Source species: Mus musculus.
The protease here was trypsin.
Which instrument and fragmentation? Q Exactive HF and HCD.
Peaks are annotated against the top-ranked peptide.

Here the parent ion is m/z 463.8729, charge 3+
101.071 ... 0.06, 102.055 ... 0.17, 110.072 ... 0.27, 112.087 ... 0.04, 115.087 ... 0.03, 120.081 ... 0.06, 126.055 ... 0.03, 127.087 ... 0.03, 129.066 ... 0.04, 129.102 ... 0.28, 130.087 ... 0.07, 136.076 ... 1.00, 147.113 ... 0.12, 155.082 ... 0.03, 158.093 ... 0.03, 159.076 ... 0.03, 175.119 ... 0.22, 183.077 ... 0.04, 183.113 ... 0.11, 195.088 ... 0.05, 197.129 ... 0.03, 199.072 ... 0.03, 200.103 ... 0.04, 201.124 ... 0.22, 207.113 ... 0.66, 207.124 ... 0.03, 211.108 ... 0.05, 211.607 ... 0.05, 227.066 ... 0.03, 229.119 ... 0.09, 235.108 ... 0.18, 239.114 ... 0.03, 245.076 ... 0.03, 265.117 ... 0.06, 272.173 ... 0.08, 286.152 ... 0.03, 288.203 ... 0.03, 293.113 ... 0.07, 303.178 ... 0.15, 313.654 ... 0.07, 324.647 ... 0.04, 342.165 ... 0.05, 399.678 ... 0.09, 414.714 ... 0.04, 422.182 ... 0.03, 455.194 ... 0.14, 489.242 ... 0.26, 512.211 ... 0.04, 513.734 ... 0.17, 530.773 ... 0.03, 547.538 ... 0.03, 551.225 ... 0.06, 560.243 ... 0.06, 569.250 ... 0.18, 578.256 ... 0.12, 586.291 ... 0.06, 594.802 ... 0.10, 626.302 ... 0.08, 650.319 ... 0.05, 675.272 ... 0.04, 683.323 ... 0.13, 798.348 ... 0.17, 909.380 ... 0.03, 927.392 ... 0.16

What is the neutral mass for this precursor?
Neutral mass: 1388.597 Da; formula: (m/z − 1.00728) × 3.

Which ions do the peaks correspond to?
175.119 (y1) | 303.178 (y2) | 489.242 (y4) | 626.302 (y5) | 313.654 (y5²⁺) | 683.323 (y6) | 342.165 (y6²⁺) | 798.348 (y7) | 399.678 (y7²⁺) | 927.392 (y8) | 513.734 (y9²⁺) | 578.256 (y10²⁺) | 235.108 (b2) | 158.093 (y1-NH3) | 286.152 (y2-NH3) | 909.380 (y8-H2O) | 455.194 (y8-H2O²⁺) | 569.250 (y10-H2O²⁺) | 207.113 (a2) | 195.088 (int GH) | 201.124 (int EV-CO) | 211.108 (int EV-H2O) | 227.066 (int ED-H2O) | 229.119 (int EV) | 245.076 (int ED) | 265.117 (int YE-CO) | 293.113 (int YE) | 101.071 (Imm-Q) | 102.055 (Imm-E) | 110.072 (Imm-H) | 112.087 (Imm-R-NH3) | 136.076 (Imm-Y)

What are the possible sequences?
* AYEVEDGHGEQR (prob. 99%)
Probable second peptide in the scan: THGSEYYEC(cam)SR (3+), giving 239.114 (b2) | 422.182 (y3) | 512.211 (b5) | 551.225 (y4) | 675.272 (b6)